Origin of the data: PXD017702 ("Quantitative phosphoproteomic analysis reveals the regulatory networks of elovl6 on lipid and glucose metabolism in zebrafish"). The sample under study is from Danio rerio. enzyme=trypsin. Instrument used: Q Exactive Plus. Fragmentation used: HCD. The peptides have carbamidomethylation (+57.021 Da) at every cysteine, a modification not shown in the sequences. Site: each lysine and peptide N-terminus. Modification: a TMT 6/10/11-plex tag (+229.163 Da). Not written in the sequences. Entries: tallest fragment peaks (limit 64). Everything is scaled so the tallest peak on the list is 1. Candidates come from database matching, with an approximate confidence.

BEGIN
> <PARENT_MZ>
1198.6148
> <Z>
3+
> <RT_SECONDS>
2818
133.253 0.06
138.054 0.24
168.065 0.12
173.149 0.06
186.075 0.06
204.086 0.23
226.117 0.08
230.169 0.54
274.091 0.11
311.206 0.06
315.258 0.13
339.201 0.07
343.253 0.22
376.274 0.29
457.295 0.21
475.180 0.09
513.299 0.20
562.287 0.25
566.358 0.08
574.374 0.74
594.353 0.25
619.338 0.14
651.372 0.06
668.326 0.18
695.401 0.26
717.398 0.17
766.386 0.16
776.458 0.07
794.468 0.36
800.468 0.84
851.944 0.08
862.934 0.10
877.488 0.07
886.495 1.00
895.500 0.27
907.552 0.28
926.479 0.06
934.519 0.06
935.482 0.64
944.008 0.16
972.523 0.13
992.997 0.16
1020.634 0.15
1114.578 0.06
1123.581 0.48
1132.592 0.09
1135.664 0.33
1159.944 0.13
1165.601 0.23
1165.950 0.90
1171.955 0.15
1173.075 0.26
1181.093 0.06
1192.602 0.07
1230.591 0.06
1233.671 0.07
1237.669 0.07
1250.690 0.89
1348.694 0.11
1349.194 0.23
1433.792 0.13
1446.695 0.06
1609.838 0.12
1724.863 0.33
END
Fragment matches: {"int(PAG)": 226.117, "cleaved tag": 230.169, "a1": 315.258, "b4-H2O^2+": 339.201, "b1": 343.253, "y1": 376.274, "b2": 457.295, "int(DDPF)": 475.180, "y7-H3PO4^2+": 513.299, "y7^2+": 562.287, "a3": 566.358, "y3": 574.374, "b3": 594.353, "y9-H3PO4^2+": 619.338, "y9^2+": 668.326, "b4": 695.401, "y11-H3PO4^2+": 717.398, "y11^2+": 766.386, "b5-H2O": 776.458, "b5": 794.468, "y5": 800.468, "b13^2+": 862.934, "y15-H3PO4^2+": 886.495, "b6": 907.552, "y15-H2O^2+": 926.479, "y15^2+": 935.482, "y16-H3PO4^2+": 944.008, "y16^2+": 992.997, "b7": 1020.634, "b8": 1135.664, "precursor-H3PO4^3+": 1165.950, "y20-H3PO4^2+": 1181.093, "precursor-H2O^3+": 1192.602, "b9-NH3": 1233.671, "y9-H3PO4": 1237.669, "b9": 1250.690, "b23-H3PO4^2+": 1348.694, "b23-H3PO4^2+ isotope": 1349.194, "y11-H3PO4": 1433.792, "b12": 1609.838, "b13": 1724.863}
Candidate: INHTVILDDPFDDPAGLPVPDRS(ph)PEPTK (secure)
Theoretical neutral mass: 3592.8220 Da; Error: +0.2 ppm; Matched intensity: 78%; Bond coverage: 17 of 27; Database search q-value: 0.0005; Protein: Peptidyl-prolyl cis-trans isomerase (ppil4, A5PM92); Measured neutral mass: 3592.823 Da; Order not shown by the fragments: P10-D12, P14-L17, P18-V19, P20-D21, R22-S23, P24-E25, P26-T27